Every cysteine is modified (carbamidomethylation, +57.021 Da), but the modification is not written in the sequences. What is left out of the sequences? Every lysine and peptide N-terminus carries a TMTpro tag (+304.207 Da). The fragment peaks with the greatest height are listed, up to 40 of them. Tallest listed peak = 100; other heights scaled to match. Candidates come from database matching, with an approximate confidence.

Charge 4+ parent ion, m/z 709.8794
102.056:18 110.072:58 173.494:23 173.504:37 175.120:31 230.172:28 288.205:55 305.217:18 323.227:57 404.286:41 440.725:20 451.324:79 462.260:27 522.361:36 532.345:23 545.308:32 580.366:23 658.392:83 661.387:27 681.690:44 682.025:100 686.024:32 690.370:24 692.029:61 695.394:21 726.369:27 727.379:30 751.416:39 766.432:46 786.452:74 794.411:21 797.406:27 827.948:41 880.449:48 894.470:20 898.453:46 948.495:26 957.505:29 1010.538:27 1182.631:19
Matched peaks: y1 +K = 451.324 | y2 +E = 580.366 | y3 +D = 695.394 | y7 = 1182.631 | b2 +RA = 532.345 | b3 +E = 661.387 | imm. E = 102.056
Leading candidate: RAETLM(ox)FSNNAVISMRDEK
Match probability: 0.85
Not ruled out: RAETLMFSNNAVISM(ox)RDEK [0.05]
PTMs: oxidation on M6 | Elemental formula: C108[13C]14H204N30[15N]4O38S2 | Intensity explained: 14% | Bonds covered: 6 of 18 | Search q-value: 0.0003 | Protein: G protein-activated inward rectifier potassium channel 4 (Kcnj5, P48545) | Location: 196-214 | Taxon: Mus musculus | Neutral mass: 2835.488 Da | Order taken from the database: R1-A2, T4-V12, I13-R16

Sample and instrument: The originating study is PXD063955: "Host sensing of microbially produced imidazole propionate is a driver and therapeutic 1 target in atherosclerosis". The biological material was derived from Mus musculus. Enzyme: trypsin. Precursors were fragmented using HCD; instrument: Orbitrap Fusion.